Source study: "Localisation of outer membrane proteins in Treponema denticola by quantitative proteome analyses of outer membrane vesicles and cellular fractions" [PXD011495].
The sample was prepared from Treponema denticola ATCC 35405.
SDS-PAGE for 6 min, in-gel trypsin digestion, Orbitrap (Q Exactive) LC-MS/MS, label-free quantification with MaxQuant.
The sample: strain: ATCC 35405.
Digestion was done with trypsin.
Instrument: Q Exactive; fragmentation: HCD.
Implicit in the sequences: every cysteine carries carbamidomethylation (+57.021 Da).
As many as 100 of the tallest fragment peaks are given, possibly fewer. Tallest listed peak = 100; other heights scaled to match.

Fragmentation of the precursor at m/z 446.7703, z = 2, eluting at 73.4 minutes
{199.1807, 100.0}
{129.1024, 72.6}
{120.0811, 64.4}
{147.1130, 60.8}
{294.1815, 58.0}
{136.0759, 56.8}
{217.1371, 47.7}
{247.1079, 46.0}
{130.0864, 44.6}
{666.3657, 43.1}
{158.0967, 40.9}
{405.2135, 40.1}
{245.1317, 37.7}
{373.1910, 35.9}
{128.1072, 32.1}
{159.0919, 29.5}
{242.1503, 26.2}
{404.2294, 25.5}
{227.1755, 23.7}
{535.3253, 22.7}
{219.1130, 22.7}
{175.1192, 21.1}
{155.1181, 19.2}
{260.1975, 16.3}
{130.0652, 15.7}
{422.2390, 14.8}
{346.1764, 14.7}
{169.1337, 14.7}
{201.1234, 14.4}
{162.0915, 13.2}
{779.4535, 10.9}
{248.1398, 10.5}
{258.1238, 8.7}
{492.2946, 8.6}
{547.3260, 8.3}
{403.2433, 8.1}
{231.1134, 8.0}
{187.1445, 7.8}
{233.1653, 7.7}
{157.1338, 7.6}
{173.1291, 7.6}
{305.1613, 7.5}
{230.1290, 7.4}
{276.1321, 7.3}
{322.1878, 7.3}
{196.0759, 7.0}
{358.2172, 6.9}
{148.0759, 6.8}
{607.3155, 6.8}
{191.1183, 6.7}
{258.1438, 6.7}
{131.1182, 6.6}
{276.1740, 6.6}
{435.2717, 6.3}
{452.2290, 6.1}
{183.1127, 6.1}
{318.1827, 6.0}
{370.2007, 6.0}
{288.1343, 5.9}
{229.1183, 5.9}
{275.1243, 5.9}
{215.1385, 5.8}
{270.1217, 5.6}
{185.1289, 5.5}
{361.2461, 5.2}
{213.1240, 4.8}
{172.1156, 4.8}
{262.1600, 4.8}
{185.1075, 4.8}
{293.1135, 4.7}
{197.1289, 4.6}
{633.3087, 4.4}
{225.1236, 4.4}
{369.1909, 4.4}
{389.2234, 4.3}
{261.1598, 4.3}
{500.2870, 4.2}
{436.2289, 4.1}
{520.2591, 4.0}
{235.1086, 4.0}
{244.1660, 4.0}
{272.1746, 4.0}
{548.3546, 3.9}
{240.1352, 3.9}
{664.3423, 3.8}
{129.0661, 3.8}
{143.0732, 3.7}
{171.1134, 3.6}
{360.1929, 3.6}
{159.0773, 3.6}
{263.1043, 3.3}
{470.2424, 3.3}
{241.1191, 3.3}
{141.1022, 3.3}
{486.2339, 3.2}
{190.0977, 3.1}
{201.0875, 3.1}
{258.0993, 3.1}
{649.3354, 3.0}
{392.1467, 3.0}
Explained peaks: 147.1130 -> y(1)+ +K | 294.1815 -> y(2)+ +F | 422.2390 -> y(3)+ +Q | 535.3253 -> y(4)+ +L | 666.3657 -> y(5)+ +M | 779.4535 -> y(6)+ +L | 227.1755 -> b(2)+ +LL | 358.2172 -> b(3)+ +M | 129.1024 -> y(1)-H2O+ | 130.0864 -> y(1)-NH3+ | 404.2294 -> y(3)-H2O+ | 405.2135 -> y(3)-NH3+ | 649.3354 -> y(5)-NH3+ | 199.1807 -> a(2)+ | 373.1910 -> int(MLQ) | 520.2591 -> int(MLQF) | 120.0811 -> imm(F)
Leading candidate: LLMLQFK [99%]
Modified residues: none | Chemical formula: C43H73N9O9S | Theoretical neutral mass: 891.5252 Da | Precursor error: +1.0 ppm | Matched intensity: 43% | Backbone bonds with an ion: 6 of 6 | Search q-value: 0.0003 | Protein match: Ribonucleoside-diphosphate reductase (nrdA, Q73QV2) | Taxon: Treponema denticola | Measured neutral mass: 891.526 Da